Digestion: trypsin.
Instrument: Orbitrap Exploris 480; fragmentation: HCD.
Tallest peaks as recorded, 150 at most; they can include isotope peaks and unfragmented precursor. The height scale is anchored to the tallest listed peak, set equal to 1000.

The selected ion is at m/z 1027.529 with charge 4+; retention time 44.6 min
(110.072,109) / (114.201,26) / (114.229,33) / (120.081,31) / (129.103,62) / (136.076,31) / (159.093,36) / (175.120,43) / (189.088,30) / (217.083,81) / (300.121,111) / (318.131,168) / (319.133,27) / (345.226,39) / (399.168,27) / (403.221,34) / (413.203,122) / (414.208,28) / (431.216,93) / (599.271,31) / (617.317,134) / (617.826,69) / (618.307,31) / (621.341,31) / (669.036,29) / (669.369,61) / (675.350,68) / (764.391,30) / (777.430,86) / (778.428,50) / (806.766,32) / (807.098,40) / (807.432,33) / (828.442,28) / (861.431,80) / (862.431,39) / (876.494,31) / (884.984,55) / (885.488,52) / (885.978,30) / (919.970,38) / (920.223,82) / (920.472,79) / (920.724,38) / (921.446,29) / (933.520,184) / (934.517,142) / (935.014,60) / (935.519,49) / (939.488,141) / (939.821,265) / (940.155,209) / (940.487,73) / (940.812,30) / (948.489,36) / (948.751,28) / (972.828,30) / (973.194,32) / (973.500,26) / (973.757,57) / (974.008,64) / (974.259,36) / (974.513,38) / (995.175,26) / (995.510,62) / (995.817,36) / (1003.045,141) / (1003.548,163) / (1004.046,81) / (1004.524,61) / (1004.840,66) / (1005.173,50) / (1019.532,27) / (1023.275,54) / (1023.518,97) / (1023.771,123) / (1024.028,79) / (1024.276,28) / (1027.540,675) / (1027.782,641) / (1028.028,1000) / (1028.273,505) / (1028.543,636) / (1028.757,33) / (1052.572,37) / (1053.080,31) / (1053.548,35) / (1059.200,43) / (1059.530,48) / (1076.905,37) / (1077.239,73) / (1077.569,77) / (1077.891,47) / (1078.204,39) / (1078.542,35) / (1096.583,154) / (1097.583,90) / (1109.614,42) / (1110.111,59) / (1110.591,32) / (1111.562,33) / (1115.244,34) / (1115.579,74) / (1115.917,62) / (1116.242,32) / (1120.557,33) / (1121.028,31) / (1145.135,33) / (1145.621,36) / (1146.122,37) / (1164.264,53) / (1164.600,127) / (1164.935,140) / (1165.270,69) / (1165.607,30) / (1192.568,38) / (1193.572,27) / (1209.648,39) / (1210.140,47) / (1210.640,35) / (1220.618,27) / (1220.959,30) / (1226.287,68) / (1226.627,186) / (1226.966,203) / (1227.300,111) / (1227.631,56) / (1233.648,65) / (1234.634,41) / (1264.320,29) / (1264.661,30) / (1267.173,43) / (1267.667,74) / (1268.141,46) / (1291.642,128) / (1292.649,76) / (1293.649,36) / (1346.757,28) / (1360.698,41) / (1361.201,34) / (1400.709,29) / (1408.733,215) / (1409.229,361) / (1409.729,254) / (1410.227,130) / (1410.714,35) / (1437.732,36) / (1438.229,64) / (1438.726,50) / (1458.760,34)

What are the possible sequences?
SETIWFDGKQVPWDEANVHVLTHALHYGVGVFEGIR
Assignment confidence: high

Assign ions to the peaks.
1409.229  y25++ isotope
939.821  y25+++ isotope
1409.729  y25++ 2nd isotope
1408.733  y25++
940.155  y25+++ 2nd isotope
1226.966  y32+++ 2nd isotope
1226.627  y32+++ isotope
933.520  y9+
318.131  b3+
1003.548  y18++ isotope
1096.583  y10+
934.517  y9+ isotope
939.488  y25+++
1003.045  y18++
1164.935  y31+++ 2nd isotope
617.317  y11++
1410.227  y25++ 3rd isotope
1291.642  b11+
1164.600  y31+++ isotope
1023.771  prec-NH3++++ 2nd isotope
413.203  b4-H2O+
1227.300  y32+++ 3rd isotope
300.121  b3-H2O+
110.072  H immonium
1023.518  prec-NH3++++ isotope
431.216  b4+
1097.583  y10+ isotope
777.430  y7+
217.083  b2+
1004.046  y18++ 2nd isotope
1024.028  prec-NH3++++ 3rd isotope
1077.569  y29+++ 2nd isotope
1292.649  b11+ isotope
1267.667  y23++ isotope
1115.579  y30+++ isotope
1077.239  y29+++ isotope
940.487  y25+++ 3rd isotope
1165.270  y31+++ 3rd isotope
1226.287  y32+++
1233.648  y11+
1438.229  b25++ isotope
974.008  y34++++ 2nd isotope
1115.917  y30+++ 2nd isotope
669.369  y18+++ isotope
1110.111  y20++ isotope
973.757  y34++++ isotope
884.984  y16++
1023.275  prec-NH3++++
1164.264  y31+++
885.488  y16++ isotope
778.428  y7+ isotope
1438.726  b25++ 2nd isotope
935.519  y9+ 2nd isotope
1210.140  y22++ isotope
1268.141  b22-H2O++
175.120  y1+
1267.173  y23++
1109.614  y20++
807.098  y22+++ isotope
1209.648  y22++
345.226  y3+
1192.568  b10+
1052.572  y19++
1076.905  y29+++
1293.649  b11+ 2nd isotope
1437.732  b25++
159.093  W immonium
974.259  y34++++ 3rd isotope
1210.640  y22++ 2nd isotope
403.221  a4+
1115.244  y30+++
807.432  y22+++ 2nd isotope
1145.135  y21++
806.766  y22+++
1116.242  y30+++ 3rd isotope
621.341  y5+
876.494  y8+
136.076  Y immonium
120.081  F immonium
1053.080  y19++ isotope
189.088  a2+
669.036  y18+++
414.208  b4-H2O+ isotope
828.442  y15++
1193.572  b10+ isotope
399.168  PWD internal
319.133  b3+ isotope
973.500  y34++++